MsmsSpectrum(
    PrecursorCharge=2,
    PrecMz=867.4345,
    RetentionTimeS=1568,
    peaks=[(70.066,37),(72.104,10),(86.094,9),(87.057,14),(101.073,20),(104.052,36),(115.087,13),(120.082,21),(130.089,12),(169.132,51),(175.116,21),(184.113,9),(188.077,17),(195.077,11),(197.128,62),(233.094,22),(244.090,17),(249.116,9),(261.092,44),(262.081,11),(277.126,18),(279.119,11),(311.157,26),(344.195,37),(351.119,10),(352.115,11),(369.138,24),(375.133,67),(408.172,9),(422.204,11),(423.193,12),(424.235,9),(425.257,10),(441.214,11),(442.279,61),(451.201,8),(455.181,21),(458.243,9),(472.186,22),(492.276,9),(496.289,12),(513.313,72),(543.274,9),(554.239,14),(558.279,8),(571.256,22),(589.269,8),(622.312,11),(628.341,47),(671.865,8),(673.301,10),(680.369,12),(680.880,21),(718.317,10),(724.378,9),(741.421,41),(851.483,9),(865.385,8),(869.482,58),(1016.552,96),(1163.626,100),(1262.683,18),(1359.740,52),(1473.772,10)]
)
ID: MENPVFFQLDAPAVR (99%)
Molecular formula: C79H120N20O22S
Theoretical neutral mass: 1732.8607 Da
Precursor error: -3.6 ppm
Explained intensity: 77%
Bonds covered: 11 of 14
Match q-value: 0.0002
Source protein: Pyruvate dehydrogenase E1 component subunit beta (LOC412522, A0A7M7RBA3)
Residues: 307-321
Precursor neutral mass: 1732.854 Da
Order not fixed by the main ion series: M1-E2, P12-V14
Explained peaks: immonium P at 70.066; immonium L/I at 86.094; immonium N at 87.057; immonium Q at 101.073; immonium M at 104.052; immonium F at 120.082; int(PV-CO) at 169.132; y1 at 175.116; int(PV) at 197.128; a2 at 233.094; int(EN) at 244.090; b2 at 261.092; int(PVF) at 344.195; b3 at 375.133; y4-NH3 at 425.257; y4 at 442.279; int(NPVF) at 458.243; b4 at 472.186; y5-NH3 at 496.289; y5 at 513.313; b5-NH3 at 554.239; b5 at 571.256; y6 at 628.341; y12-NH3 2+ at 671.865; y12 2+ at 680.369; b6 at 718.317; y7-NH3 at 724.378; y7 at 741.421; y8-H2O at 851.483; b7 at 865.385; y8 at 869.482; y9 at 1016.552; y10 at 1163.626; y11 at 1262.683; y12 at 1359.740; y13 at 1473.772

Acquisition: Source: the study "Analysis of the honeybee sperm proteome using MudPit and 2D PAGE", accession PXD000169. Sample: Apis mellifera. The sample: material: sperm; time: adult male, 2-3 weeks after emergence; method: MudPIT, strong cation exchange then C18, Agilent QTOF. Protease for the digest: trypsin.